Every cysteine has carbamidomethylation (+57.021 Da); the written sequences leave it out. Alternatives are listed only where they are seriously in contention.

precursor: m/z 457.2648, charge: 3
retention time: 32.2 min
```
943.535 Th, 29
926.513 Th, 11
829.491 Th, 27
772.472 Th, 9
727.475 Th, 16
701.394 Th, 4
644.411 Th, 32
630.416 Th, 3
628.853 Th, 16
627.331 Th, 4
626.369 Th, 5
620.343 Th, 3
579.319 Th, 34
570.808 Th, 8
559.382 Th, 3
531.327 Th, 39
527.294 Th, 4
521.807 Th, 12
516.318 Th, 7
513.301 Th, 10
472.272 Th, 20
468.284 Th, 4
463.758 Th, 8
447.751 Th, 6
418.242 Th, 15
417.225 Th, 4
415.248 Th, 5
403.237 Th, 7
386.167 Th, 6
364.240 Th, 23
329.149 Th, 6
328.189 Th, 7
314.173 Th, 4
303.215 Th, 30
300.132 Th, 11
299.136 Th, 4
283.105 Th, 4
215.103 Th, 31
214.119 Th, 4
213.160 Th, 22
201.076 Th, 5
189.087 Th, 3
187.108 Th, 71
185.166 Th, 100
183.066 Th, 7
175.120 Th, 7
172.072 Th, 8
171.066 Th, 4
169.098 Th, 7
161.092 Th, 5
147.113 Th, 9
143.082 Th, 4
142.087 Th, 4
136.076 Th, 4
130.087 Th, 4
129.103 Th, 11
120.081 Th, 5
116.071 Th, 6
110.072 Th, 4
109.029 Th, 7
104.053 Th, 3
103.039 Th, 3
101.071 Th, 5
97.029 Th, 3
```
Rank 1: IVDVNGQILDRK, 99%
Modifications: none
Calculated mass: 1368.7725 Da
Mass error: +0.0 ppm
Explained intensity: 76%
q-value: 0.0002
Precursor neutral mass: 1368.773 Da
Assigned peaks:
```
943.535 Th, 29 y8
926.513 Th, 11 y8-NH3
829.491 Th, 27 y7
772.472 Th, 9 y6
727.475 Th, 16 unknown
701.394 Th, 4 unknown
644.411 Th, 32 y5
630.416 Th, 3 unknown
628.853 Th, 16 y11++
627.331 Th, 4 unknown
626.369 Th, 5 unknown
620.343 Th, 3 y11-NH3++
579.319 Th, 34 y10++
570.808 Th, 8 y10-NH3++
559.382 Th, 3 unknown
531.327 Th, 39 y4
527.294 Th, 4 unknown
521.807 Th, 12 y9++
516.318 Th, 7 unknown
513.301 Th, 10 unknown
472.272 Th, 20 y8++
468.284 Th, 4 unknown
463.758 Th, 8 y8-NH3++
447.751 Th, 6 unknown
418.242 Th, 15 y3
417.225 Th, 4 unknown
415.248 Th, 5 y7++
403.237 Th, 7 unknown
386.167 Th, 6 int(DVNG)
364.240 Th, 23 unknown
329.149 Th, 6 int(DVN)
328.189 Th, 7 b3
314.173 Th, 4 int(VDV)
303.215 Th, 30 y2
300.132 Th, 11 int(NGQ)
299.136 Th, 4 unknown
283.105 Th, 4 unknown
215.103 Th, 31 int(VD)
214.119 Th, 4 int(VN)
213.160 Th, 22 b2
201.076 Th, 5 unknown
189.087 Th, 3 unknown
187.108 Th, 71 int(VD-CO)
185.166 Th, 100 a2
183.066 Th, 7 unknown
175.120 Th, 7 unknown
172.072 Th, 8 int(NG)
171.066 Th, 4 unknown
169.098 Th, 7 unknown
161.092 Th, 5 unknown
147.113 Th, 9 y1
143.082 Th, 4 unknown
142.087 Th, 4 unknown
136.076 Th, 4 unknown
130.087 Th, 4 y1-NH3
129.103 Th, 11 y1-H2O
120.081 Th, 5 unknown
116.071 Th, 6 unknown
110.072 Th, 4 unknown
109.029 Th, 7 unknown
104.053 Th, 3 unknown
103.039 Th, 3 unknown
101.071 Th, 5 immonium Q
97.029 Th, 3 unknown
```

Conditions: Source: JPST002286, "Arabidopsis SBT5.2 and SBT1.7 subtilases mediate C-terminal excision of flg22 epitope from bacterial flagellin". The study sought Arabidopsis apoplastic proteases that cleave bacterial flagellin at the C-terminus of the flg22 epitope. Proteins secreted into submerged culture medium were separated by native two-dimensional electrophoresis, active gel pieces were found with a fluorescence-quenching substrate and identified by in-gel digestion proteomics. Flagellin digests made with medium from wild-type and subtilase mutant plants were compared, and the leaf apoplast proteome was compared with the submerged culture medium proteome. Conditions of this sample: organism: Arabidopsis thaliana; strain: Columbia; material: submerged culture medium; genotype: wild type; medium: B5 liquid medium with 1% sucrose; extract: Lys-C/trypsin digest. The protein sample was treated with trypsin for digestion. MS2 spectra: HCD, acquired on Q Exactive.